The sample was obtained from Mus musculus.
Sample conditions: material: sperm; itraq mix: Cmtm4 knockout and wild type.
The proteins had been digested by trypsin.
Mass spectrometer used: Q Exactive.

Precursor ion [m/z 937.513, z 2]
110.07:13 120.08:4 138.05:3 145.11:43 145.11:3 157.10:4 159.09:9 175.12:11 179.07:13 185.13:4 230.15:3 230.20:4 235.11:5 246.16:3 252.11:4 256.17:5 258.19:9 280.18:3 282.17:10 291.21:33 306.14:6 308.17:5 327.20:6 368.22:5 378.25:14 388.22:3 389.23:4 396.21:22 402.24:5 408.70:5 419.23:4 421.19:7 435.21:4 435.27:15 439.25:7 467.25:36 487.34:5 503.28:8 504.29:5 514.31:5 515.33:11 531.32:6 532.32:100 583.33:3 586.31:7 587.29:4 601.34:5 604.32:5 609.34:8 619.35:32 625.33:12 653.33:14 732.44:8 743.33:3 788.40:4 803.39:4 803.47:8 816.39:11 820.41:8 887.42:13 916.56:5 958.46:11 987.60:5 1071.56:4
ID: (itraq4)-HNAWYAALALSPGSK(itraq4)
Confidence: confident
Cleavages seen: 14 of 14 | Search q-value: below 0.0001 | Species: Mus musculus
Peak labels: 532.32 is y4 | 145.11 is whole tag | 467.25 is b3 | 291.21 is y1 | 619.35 is y5 | 396.21 is b2 | 435.27 is y3 | 378.25 is y2 | 653.33 is b4 | 110.07 is imm(H) | 887.42 is b6 | 625.33 is a4 | 958.46 is b7 | 816.39 is b5 | 282.17 is b1 | 159.09 is imm(W) | 803.47 is y7 | 732.44 is y6 | 421.19 is internal AWY | 439.25 is a3 | 306.14 is internal YAA | 327.20 is internal AALA | 514.31 is y4-H2O | 235.11 is internal YA | 601.34 is y5-H2O | 402.24 is y7²⁺ | 987.60 is y9 | 368.22 is a2 | 256.17 is internal AAL | 916.56 is y8 | 185.13 is internal AL | 419.23 is internal YAAL | 1071.56 is b8 | 788.40 is a5